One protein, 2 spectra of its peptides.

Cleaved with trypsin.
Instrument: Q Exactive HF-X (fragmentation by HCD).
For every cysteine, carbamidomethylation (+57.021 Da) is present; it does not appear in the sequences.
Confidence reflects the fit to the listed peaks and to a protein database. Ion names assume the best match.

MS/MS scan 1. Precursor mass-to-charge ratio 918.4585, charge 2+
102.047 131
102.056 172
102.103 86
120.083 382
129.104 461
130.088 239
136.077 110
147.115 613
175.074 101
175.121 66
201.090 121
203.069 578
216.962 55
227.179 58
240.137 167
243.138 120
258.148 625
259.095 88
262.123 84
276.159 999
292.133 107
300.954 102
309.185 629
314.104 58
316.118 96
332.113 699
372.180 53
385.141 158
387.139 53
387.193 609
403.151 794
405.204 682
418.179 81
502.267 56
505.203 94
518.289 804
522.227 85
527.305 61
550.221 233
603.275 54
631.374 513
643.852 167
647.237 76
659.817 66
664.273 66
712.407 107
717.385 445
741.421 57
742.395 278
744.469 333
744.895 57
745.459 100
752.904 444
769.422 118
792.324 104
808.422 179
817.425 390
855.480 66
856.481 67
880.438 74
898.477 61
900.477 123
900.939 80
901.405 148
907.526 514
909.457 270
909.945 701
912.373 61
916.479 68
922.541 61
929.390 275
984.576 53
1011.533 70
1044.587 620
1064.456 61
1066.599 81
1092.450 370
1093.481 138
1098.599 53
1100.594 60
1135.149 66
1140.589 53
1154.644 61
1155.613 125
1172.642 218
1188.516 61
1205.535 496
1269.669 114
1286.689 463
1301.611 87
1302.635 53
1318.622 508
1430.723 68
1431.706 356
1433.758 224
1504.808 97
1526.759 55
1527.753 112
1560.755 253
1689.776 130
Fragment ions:
- 147.115: y1 +K
- 276.159: y2 +E
- 405.204: y3 +E
- 518.289: y4 +L
- 631.374: y5 +L
- 907.526: y7 +YL
- 1044.587: y8 +H
- 1172.642: y9 +Q
- 1286.689: y10 +N
- 643.852: y10^2
- 1433.758: y11 +F
- 717.385: y11^2
- 1504.808: y12 +A
- 752.904: y12^2
- 817.425: y13^2 +E
- 203.069: b2 +SD
- 332.113: b3 +E
- 403.151: b4 +A
- 550.221: b5 +F
- 664.273: b6 +N
- 792.324: b7 +Q
- 929.390: b8 +H
- 1092.450: b9 +Y
- 1205.535: b10 +L
- 603.275: b10^2
- 1318.622: b11 +L
- 659.817: b11^2
- 1431.706: b12 +L
- 1560.755: b13 +E
- 129.104: y1-H2O
- 130.088: y1-NH3
- 258.148: y2-H2O
- 387.193: y3-H2O
- 1154.644: y9-H2O
- 1155.613: y9-NH3
- 1269.669: y10-NH3
- 808.422: y13-H2O^2
- 314.104: b3-H2O
- 385.141: b4-H2O
- 647.237: b6-NH3
- 1188.516: b10-NH3
- 175.074: a2
- 522.227: a5
- 1064.456: a9
- 909.457: parent-H2O^2
- 909.945: parent-NH3^2
- 201.090: EA internal
- 227.179: LL internal
- 243.138: LE internal
- 259.095: EE internal
- 262.123: FN internal
- 316.118: DEA internal
- 372.180: LEE internal
- 527.305: HYLL internal
- 102.056: imm(E)
- 120.083: imm(F)
- 136.077: imm(Y)
Top candidate: SDEAFNQHYLLLEEK (confident, 99%)

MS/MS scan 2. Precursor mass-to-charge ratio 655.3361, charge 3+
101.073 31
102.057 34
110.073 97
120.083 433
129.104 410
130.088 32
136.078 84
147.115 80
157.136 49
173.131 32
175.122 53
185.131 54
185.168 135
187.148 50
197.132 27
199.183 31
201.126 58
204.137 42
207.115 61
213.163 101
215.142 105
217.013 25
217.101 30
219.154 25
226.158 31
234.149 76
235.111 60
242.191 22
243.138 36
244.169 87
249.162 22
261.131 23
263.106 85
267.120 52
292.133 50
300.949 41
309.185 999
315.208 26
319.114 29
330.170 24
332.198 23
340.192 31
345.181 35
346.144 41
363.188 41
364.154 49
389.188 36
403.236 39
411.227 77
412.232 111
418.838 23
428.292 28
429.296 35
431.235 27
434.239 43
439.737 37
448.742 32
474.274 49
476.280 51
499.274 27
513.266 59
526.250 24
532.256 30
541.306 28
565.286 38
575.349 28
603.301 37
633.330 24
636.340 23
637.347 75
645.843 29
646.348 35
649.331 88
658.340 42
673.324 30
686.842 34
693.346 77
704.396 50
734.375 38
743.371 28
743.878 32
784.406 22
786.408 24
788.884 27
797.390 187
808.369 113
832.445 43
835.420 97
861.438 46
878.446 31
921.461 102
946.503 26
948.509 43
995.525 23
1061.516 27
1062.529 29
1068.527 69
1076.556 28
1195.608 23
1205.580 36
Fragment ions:
- 175.122: y1 +R
- 434.239: y4 +TSA
- 565.286: y5 +M
- 693.346: y6 +Q
- 808.369: y7 +D
- 921.461: y8 +I
- 1068.527: y9 +F
- 603.301: y10^2 +H
- 797.390: y13^2 +PYQ
- 861.438: y14^2 +K
- 243.138: b2 +EL
- 448.742: b7^2
- 636.340: b10^2 +FID
- 788.884: y13-NH3^2
- 439.737: b7-H2O^2
- 102.057: a1
- 215.142: a2
- 649.331: parent-H2O^3
- 389.188: PYQ internal
- 526.250: PYQH internal
- 673.324: PYQHF internal
- 786.408: PYQHFI internal
- 101.073: imm(Q)
- 110.073: imm(H)
- 120.083: imm(F)
- 136.078: imm(Y)
Top candidate: ELKPYQHFIDQMTSAR (confident, 99%)

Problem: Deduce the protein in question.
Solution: Oligopeptidase F (pepF, A0A5F0MEF8, Carnobacterium divergens).

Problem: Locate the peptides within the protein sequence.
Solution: SDEAFNQHYLLLEEK (27-41), ELKPYQHFIDQMTSAR (135-150).

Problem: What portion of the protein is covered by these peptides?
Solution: They cover 5% of the protein, 31 of its 602 residues.